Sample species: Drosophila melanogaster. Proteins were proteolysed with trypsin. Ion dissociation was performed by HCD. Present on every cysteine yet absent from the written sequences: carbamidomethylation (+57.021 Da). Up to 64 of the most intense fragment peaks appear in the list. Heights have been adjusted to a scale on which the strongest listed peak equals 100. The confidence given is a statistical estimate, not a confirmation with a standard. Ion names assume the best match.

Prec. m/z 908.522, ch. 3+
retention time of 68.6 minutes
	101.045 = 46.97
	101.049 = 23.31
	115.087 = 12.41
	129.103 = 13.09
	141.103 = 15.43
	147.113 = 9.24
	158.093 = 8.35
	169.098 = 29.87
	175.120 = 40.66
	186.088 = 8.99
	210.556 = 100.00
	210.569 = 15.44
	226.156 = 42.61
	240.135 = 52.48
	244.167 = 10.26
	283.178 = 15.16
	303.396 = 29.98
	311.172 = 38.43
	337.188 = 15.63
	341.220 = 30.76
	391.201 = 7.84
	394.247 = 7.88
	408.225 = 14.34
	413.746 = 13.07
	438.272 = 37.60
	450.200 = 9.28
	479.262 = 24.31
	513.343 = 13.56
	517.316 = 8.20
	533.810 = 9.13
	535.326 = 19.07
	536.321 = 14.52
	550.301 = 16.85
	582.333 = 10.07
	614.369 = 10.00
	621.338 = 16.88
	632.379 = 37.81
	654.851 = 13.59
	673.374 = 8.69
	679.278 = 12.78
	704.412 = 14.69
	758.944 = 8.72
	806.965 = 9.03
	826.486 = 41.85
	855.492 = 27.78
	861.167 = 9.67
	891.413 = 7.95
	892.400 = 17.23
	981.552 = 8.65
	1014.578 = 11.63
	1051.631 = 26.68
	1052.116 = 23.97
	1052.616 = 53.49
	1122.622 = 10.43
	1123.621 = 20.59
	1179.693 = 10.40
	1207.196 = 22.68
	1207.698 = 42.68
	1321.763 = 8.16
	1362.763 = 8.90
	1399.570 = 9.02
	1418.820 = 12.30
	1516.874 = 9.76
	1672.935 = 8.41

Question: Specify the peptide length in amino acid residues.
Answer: It has 30 residues.

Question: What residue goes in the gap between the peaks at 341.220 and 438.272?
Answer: The difference is 97.052, which corresponds to proline (P), residue mass 97.053.

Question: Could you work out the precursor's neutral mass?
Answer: Subtract 1.00728 from the m/z and multiply the result by 3: 2722.544 Da.

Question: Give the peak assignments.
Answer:
- 1052.62: y22 2+ isotope
- 240.14: b3
- 1207.70: y26 2+ isotope
- 226.16: y2-H2O
- 826.49: y8
- 311.17: b4
- 632.38: y6
- 438.27: y4
- 341.22: y3
- 169.10: int(AP)
- 855.49: y18 2+
- 1051.63: y10
- 479.26: b6
- 1052.12: y22 2+
- 1207.20: y26 2+
- 535.33: y5
- 621.34: b8
- 550.30: b7
- 337.19: int(APAP)
- 141.10: int(AP-CO)
- 283.18: a4
- 536.32: int(PAAAPK)
- 408.23: b5
- 129.10: y1-H2O
- 413.75: y8 2+
- 115.09: a2
- 1418.82: y15
- 1014.58: b12
- 1179.69: y12
- 244.17: y2
- 614.37: int(PKPPPP)
- 861.17: y28 3+
- 147.11: y1
- 806.97: y17 2+
- 1672.94: b20
- 517.32: int(PKPPP)
- 1321.76: y14
- 394.25: int(APKP)

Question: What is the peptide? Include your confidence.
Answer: AAPAPAAAPKPAPPPPAAGAPKPPPPPPPK
Estimated confidence: 98%
Close rivals: none in contention